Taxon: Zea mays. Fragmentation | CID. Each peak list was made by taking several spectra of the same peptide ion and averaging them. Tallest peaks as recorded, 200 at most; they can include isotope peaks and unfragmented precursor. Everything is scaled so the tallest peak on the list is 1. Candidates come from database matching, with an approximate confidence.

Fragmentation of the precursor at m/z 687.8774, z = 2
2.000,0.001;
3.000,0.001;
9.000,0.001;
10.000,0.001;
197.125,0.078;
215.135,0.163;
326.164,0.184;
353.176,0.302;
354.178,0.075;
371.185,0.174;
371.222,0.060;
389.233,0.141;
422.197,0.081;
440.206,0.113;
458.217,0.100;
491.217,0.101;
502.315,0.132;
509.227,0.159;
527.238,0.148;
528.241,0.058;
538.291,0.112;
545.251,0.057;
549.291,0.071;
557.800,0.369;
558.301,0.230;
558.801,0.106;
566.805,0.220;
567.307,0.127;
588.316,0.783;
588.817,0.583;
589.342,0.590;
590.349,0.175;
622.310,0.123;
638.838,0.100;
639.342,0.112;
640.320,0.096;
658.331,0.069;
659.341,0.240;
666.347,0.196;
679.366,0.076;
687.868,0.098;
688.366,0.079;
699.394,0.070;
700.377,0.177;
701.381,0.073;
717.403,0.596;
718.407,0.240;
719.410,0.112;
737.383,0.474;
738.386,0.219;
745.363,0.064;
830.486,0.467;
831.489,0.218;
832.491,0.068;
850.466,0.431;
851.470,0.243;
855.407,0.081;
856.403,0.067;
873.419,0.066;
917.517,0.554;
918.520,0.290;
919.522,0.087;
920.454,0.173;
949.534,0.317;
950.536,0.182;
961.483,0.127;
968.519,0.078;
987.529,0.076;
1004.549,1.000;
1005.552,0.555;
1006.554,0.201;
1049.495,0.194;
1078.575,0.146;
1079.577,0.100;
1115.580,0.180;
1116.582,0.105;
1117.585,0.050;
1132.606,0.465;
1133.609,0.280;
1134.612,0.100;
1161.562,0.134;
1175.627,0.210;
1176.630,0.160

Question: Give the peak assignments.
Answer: 1004.549 = y(9); 717.403 = y(6); 589.342 = y(5); 1005.552 = y(9)+i; 917.517 = y(8); 830.486 = y(7); 1132.606 = y(10); 557.800 = y(10)-H2O^2; 353.176 = b(3)-H2O; 918.520 = y(8)+i; 1133.609 = y(10)+i; 718.407 = y(6)+i; 558.301 = y(10)-H2O^2+i; 566.805 = y(10)^2; 831.489 = y(7)+i; 1006.554 = y(9)+2i; 700.377 = y(6)-NH3; 590.349 = y(5)+i; 371.185 = b(3); 215.135 = a(2); 527.238 = b(5)-H2O; 389.233 = y(3); 502.315 = y(4); 567.307 = y(10)^2+i; 440.206 = b(4)-H2O; 719.410 = y(6)+2i; 558.801 = y(10)-H2O^2+2i; 1134.612 = y(10)+2i; 458.217 = b(4); 687.868 = precursor^2; 640.320 = b(6)-H2O; 919.522 = y(8)+2i; 855.407 = b(8)-H2O; 688.366 = precursor^2+i; 987.529 = y(9)-NH3; 354.178 = b(3)-H2O+i; 701.381 = y(6)-NH3+i; 699.394 = y(6)-H2O; 658.331 = b(6); 832.491 = y(7)+2i; 856.403 = b(8)-H2O+i; 873.419 = b(8); 371.222 = y(3)-H2O; 528.241 = b(5)-H2O+i; 545.251 = b(5)

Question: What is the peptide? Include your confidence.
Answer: EIQSSLQSLELK [near certain, 99%]

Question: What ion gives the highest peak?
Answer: m/z 1004.549 is y(9): the last 9 residues (SSLQSLELK), charge 1+.

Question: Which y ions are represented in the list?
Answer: y3, y4, y5, y6, y7, y8, y9 and y10.

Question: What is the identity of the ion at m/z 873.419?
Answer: m/z 873.419, ion b(8), the first 8 residues (EIQSSLQS), charge 1+.